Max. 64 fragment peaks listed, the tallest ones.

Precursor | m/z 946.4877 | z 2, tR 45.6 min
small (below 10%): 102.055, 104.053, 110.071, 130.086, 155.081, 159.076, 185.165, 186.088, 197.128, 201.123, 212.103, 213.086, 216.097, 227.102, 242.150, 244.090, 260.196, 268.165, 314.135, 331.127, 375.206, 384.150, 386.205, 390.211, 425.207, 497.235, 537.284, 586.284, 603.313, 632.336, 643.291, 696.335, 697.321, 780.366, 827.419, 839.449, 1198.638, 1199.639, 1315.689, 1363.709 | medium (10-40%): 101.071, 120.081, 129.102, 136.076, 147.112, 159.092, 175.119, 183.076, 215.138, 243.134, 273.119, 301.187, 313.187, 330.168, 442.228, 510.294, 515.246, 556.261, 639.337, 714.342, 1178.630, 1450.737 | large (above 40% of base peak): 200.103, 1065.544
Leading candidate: AQLESGQIP[+15.9949]EAIESYLK
Probability correct: 0.40
Peak assignments: {"101.071": "Q immonium", "102.055": "E immonium", "129.102": "y(1)-H2O", "130.086": "y(1)-NH3", "136.076": "Y immonium", "147.112": "y(1)", "183.076": "b(2)-NH3", "186.088": "int GQ", "200.103": "b(2)", "215.138": "int LE-CO", "242.150": "int QL", "243.134": "int LE", "260.196": "y(2)", "273.119": "int SGQ", "313.187": "b(3)", "314.135": "int P[+15.9949]EA", "330.168": "int LES", "386.205": "int SGQI", "425.207": "b(4)-NH3", "442.228": "b(4)", "510.294": "y(4)", "556.261": "int P[+15.9949]EAIE", "586.284": "b(6)", "639.337": "y(5)", "643.291": "int P[+15.9949]EAIES", "696.335": "b(7)-H2O", "697.321": "b(7)-NH3", "714.342": "b(7)", "827.419": "b(8)", "1065.544": "y(9)", "1178.630": "y(10)", "1363.709": "y(12)", "1450.737": "y(13)"}

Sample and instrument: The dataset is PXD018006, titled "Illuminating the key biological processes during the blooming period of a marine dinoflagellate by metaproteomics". This one is from Prorocentrum donghaiense. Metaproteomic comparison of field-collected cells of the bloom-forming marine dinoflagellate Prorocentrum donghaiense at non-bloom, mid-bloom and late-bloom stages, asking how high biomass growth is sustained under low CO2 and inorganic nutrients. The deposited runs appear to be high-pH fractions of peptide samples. Conditions of this sample: material: cells (field phytoplankton); setting: coastal sea, dinoflagellate bloom area; extract: tryptic peptides, high-pH reversed-phase fraction. Proteolytic enzyme: trypsin. The mass spectrometer used was Q Exactive HF, with HCD as the fragmentation method.